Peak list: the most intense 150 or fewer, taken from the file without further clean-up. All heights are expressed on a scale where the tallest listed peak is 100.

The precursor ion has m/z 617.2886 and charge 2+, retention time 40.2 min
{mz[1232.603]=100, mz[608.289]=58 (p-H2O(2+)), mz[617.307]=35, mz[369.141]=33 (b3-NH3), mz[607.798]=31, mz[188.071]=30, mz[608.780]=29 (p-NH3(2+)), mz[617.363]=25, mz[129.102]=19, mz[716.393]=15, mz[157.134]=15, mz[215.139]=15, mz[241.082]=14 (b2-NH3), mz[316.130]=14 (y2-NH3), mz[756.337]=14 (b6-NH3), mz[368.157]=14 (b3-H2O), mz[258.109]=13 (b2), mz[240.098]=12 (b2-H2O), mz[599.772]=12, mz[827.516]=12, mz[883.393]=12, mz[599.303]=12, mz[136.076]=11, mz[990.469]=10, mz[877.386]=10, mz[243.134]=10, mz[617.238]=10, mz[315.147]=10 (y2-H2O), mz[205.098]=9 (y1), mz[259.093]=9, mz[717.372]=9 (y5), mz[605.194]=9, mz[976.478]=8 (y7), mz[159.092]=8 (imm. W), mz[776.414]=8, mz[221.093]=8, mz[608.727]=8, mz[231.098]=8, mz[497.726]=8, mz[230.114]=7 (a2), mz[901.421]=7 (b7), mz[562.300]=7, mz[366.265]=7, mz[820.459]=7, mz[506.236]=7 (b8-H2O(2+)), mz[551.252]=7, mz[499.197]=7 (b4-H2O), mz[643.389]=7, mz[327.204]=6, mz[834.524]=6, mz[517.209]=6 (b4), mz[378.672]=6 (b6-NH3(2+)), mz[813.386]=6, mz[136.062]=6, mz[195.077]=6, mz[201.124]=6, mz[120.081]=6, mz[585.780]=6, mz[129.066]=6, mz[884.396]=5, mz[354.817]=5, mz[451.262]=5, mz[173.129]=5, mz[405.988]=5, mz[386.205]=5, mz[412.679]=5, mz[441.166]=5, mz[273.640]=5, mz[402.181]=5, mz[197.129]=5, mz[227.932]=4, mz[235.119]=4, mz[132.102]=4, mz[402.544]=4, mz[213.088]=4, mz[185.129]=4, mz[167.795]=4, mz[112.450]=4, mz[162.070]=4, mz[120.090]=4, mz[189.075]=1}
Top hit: QEQMKQQQW (prob. 99%)
Mods: none
Explained intensity: 31%
Backbone bonds with an ion: 4 of 8
Organism: Homo sapiens
Observed mass: 1232.563 Da

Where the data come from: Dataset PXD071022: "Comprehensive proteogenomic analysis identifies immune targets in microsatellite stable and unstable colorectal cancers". Sample species: Homo sapiens. Sample details: material: primary tumor tissue (colon); clinical group: colorectal signet ring cell carcinoma; extract: HLA class I peptides (W6/32 immunoprecipitation). No protease digestion was performed before the peptides were measured. Instrument = Orbitrap Ascend.